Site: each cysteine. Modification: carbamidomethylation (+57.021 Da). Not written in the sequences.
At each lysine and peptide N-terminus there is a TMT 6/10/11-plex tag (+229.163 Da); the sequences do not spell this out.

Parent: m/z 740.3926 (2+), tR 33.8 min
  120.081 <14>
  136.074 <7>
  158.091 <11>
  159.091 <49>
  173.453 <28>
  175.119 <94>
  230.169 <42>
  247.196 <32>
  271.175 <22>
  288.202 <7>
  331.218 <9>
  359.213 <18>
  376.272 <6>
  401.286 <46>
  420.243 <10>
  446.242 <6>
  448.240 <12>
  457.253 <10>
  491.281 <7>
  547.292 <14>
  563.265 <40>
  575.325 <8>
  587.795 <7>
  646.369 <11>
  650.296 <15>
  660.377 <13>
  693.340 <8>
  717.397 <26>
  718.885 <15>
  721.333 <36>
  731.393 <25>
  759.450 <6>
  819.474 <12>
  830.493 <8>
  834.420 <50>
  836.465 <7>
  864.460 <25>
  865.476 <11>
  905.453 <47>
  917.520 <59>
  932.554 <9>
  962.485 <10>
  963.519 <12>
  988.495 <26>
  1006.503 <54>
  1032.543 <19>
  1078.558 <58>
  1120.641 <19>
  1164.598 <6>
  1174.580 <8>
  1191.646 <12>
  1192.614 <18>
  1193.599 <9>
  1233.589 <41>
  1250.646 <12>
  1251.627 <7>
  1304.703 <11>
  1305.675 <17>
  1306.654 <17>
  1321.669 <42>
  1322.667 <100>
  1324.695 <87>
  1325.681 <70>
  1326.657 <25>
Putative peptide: W[Dioxidation]DSALATWLR
Assignment confidence: highly likely, 90%
Mods: dioxidation on W1; Elemental formula: C65[13C]4H103N16[15N]O19; Matched intensity: 44%; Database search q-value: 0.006; Stretches of unproven order: none
Annotation: 158.091 y1-NH3, 159.091 immonium W, 175.119 y1, 230.169 intact tag, 271.175 y2-NH3, 288.202 y2, 420.243 a1, 448.240 b1, 457.253 y3-NH3, 563.265 b2, 575.325 y4, 646.369 y5, 650.296 b3, 693.340 a4, 721.333 b4, 731.393 precursor-H2O++, 759.450 y6, 830.493 y7, 834.420 b5, 905.453 b6, 917.520 y8, 988.495 b7-H2O, 1006.503 b7, 1032.543 y9, 1174.580 b8-H2O, 1305.675 b9

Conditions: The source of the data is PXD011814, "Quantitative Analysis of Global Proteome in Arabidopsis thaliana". Sampled organism(s): Arabidopsis thaliana. Sample details: material: seedling. Digestion was done with trypsin. Acquisition details: instrument Q Exactive, fragmentation HCD.